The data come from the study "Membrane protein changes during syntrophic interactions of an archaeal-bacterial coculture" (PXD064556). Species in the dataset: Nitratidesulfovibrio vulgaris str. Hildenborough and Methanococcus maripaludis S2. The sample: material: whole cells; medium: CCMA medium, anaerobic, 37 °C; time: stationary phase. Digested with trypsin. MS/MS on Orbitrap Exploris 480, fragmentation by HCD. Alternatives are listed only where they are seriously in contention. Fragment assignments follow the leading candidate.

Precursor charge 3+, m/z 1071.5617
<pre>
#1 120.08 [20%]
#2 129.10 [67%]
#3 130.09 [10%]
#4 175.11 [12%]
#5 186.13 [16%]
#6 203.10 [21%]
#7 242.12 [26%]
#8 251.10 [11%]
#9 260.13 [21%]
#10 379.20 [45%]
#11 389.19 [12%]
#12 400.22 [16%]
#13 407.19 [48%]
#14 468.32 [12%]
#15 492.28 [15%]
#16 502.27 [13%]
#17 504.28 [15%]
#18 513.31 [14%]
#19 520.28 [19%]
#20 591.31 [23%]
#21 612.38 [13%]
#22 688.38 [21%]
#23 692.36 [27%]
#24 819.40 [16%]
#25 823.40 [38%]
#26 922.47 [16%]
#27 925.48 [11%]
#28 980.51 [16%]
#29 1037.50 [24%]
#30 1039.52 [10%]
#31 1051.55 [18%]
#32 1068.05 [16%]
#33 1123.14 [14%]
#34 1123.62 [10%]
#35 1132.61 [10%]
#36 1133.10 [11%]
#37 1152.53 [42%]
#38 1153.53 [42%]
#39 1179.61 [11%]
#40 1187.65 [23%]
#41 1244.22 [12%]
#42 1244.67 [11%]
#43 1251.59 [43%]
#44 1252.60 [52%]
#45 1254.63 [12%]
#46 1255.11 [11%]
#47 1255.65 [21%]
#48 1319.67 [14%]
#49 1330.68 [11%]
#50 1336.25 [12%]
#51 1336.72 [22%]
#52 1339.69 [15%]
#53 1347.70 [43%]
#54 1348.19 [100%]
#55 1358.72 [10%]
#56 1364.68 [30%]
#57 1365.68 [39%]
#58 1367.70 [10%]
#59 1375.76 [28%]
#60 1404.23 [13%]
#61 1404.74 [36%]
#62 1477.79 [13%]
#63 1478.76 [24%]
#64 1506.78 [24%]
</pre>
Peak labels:
  120.08 imm F
  129.10 y1-18
  130.09 y1-17
  175.11 a2
  203.10 b2
  242.12 b3-18
  260.13 b3
  379.20 a4
  389.19 b4-18
  400.22 VGKD internal
  407.19 b4
  492.28 a5
  502.27 b5-18
  504.28 y5
  520.28 b5
  591.31 y6
  692.36 y7
  819.40 b8
  823.40 y8
  922.47 y9
  1037.50 y10
  1152.53 y11
  1153.53 y11 13C
  1251.59 y12
  1252.60 y12 13C
  1364.68 y13
  1365.68 y13 13C
Proposed peptides:
1. TTGFIGQNMSSIVGKDVIIVDDVMTSGNSVK, good, 90%
Mods: none
Molecular formula: C137H230N36O48S2
Precursor error: +16.4 ppm
Bond coverage: 14 of 30
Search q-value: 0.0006
Protein: Transcriptional regulator GfcR (gfcR, Q6M139)
Taxon: Methanococcus maripaludis
Neutral mass: 3211.663 Da
Order not shown by the fragments: G6-N8, M9-I18, G27-K31